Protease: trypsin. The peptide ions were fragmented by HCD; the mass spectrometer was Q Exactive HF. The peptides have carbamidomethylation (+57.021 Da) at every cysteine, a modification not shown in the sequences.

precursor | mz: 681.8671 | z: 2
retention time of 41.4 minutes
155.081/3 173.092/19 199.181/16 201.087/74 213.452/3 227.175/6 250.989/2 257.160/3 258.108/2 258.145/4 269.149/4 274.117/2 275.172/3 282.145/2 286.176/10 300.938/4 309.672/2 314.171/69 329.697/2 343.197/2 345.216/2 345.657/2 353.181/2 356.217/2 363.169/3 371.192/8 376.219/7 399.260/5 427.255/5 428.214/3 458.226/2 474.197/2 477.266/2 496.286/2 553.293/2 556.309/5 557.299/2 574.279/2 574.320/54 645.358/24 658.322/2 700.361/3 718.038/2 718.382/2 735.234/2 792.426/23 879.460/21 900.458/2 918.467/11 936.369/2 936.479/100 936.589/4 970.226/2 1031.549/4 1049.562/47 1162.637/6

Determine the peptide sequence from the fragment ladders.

Given a precursor m/z of 681.8671 and a charge of 2+, the neutral mass equals 1361.720 Da.

Starting from water plus a proton (19.018), the y series reads from the C-terminus:
y2 275.172: +256.154 = maybe K + Q; order not shown
y3 376.219: +101.047 = T
y4 477.266: +101.047 = T
y5 574.320: +97.054 = P
y6 645.358: +71.038 = A
y7 792.426: +147.068 = F
y8 879.460: +87.034 = S
y9 936.479: +57.019 = G
y10 1049.562: +113.083 = L/I
y11 1162.637: +113.075 = L/I
Subtracting the last y ion from MH+: 200.09 = maybe A + E; order not shown

b ladder from the N-terminus, baseline proton = 1.007:
b2 201.087: +200.080 = maybe A + E; order not shown
b3 314.171: +113.084 = L/I
b4 427.255: +113.084 = L/I
b 718.382: +291.127 = maybe Q + Y; order not shown

Reading, N- to C-terminus: (200.080 Da)LLGSFAPTT(256.154 Da) (unresolved stretches are given as masses). L = Leu or Ile.

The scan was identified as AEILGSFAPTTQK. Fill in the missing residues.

The gap of 200.080 is AE, calculated 200.080.
The gap of 256.154 is QK, calculated 256.154.
Peptide mass: 1361.719 Da (calculated).

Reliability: 99%
What each peak is: 173.092 [a2+], 199.181 [IL-CO internal], 201.087 [b2+], 227.175 [IL internal], 257.160 [y2-H2O+], 258.145 [y2-NH3+], 275.172 [y2+], 286.176 [a3+], 314.171 [b3+], 356.217 [EIL internal], 363.169 [GSFA internal], 371.192 [APTT internal], 376.219 [y3+], 399.260 [a4+], 427.255 [b4+], 428.214 [PTTQ internal], 477.266 [y4+], 553.293 [b6-H2O+], 556.309 [y5-H2O+], 574.320 [y5+], 645.358 [y6+], 700.361 [b7-H2O+], 718.382 [b7+], 792.426 [y7+], 879.460 [y8+], 918.467 [y9-H2O+], 936.479 [y9+], 1031.549 [y10-H2O+], 1049.562 [y10+], 1162.637 [y11+]